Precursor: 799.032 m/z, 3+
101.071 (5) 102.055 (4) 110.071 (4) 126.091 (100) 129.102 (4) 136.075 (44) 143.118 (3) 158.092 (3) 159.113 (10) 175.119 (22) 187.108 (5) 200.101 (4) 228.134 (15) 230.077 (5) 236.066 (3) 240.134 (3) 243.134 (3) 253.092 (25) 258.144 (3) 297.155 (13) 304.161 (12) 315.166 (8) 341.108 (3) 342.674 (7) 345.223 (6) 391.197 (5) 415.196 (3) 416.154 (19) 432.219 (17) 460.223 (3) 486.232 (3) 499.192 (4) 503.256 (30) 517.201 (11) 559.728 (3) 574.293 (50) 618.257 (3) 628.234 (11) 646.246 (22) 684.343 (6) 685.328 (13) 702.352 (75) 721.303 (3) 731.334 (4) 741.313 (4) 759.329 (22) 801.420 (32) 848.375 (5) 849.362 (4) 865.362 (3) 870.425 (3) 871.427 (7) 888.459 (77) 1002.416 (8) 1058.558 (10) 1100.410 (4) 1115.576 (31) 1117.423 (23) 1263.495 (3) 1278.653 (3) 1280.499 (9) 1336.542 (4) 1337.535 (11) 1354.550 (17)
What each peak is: immonium Q (101.071); immonium E (102.055); immonium H (110.071); immonium K(ac)-NH3 (126.091); immonium Y (136.075); immonium K(ac) (143.118); y1-NH3 (158.092); internal-SV-CO (159.113); y1 (175.119); internal-SV (187.108); internal-QA (200.101); internal-GK[+42.0106] (228.134); internal-ND (230.077); internal-K[+42.0106]S-H2O (240.134); internal-EL (243.134); b2 (253.092); internal-K[+42.0106]S (258.144); internal-GK[+42.0106]S-H2O (297.155); y2 (304.161); internal-GK[+42.0106]S (315.166); y6-H2O^2+ (342.674); internal-YGK[+42.0106] (391.197); y3-NH3 (415.196); b3 (416.154); y3 (432.219); y4-NH3 (486.232); b4-H2O (499.192); y4 (503.256); b4 (517.201); y5 (574.293); b5-H2O (628.234); b5 (646.246); y6-H2O (684.343); y6-NH3 (685.328); y6 (702.352); a6 (731.334); b6-H2O (741.313); b6 (759.329); y7 (801.420); y8-NH3 (871.427); y8 (888.459); b8 (1002.416); y9 (1058.558); b9-NH3 (1100.410); y10 (1115.576); y11 (1278.653); b10 (1280.499); b11 (1337.535)
First choice: DHYTELENDYGK[+42.0106]SVQAAQER - 99%
Mods: acetylation on K12 | Formula: C101H151N29O39 | Share of listed intensity explained: 90% | Taxon: Streptomyces coelicolor | Observed mass: 2394.074 Da

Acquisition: The sample was sourced from Streptomyces coelicolor. Mycelium from TSB with 50 mM glucose was lysed in urea buffer with deacetylase inhibitors, TCA-precipitated and trypsin-digested. Acetyl- or succinyl-lysine peptides were enriched with antibody beads and run by nanoLC-MS/MS, data-dependent top 20, on a Q Exactive Orbitrap. Conditions of this sample: strain: M145; material: mycelium cells; medium: TSB with 50 mM glucose; time: log phase, 2 days. The peptides result from digestion with trypsin. Spectra were acquired by HCD fragmentation; the instrument was Q Exactive HF-X.